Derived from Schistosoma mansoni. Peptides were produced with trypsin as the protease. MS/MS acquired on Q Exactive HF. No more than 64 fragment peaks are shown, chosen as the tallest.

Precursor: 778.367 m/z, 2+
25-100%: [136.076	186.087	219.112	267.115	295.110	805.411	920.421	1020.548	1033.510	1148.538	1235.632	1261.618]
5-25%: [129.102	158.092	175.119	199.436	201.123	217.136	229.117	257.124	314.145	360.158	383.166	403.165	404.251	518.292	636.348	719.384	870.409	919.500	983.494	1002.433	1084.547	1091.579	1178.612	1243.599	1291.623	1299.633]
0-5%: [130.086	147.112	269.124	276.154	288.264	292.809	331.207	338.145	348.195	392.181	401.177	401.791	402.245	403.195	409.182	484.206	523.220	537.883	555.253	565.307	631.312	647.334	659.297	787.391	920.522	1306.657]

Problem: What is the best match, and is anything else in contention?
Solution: YMIDLDGTENKEK
P(correct): 0.99
Also possible: none

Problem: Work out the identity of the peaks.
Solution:
129.102,y1-H2O
130.086,y1-NH3
136.076,immonium Y
147.112,y1
201.123,int(ID-CO)
229.117,int(ID)
267.115,a2
276.154,y2
295.110,b2
360.158,int(MID)
404.251,y3
518.292,y4
523.220,b4
631.312,y11²⁺
647.334,y5
787.391,y7-H2O
805.411,y7
920.421,y8
1033.510,y9
1148.538,y10
1243.599,y11-H2O
1261.618,y11

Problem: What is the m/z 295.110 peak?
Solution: m/z 295.110 is assigned as b2, that is, the first 2 residues (YM), charge 1+.

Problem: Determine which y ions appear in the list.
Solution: y1, y2, y3, y4, y5, y7, y8, y9, y10 and y11.

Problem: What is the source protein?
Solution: Enolase (ENO, Q27877), residues 93 to 105.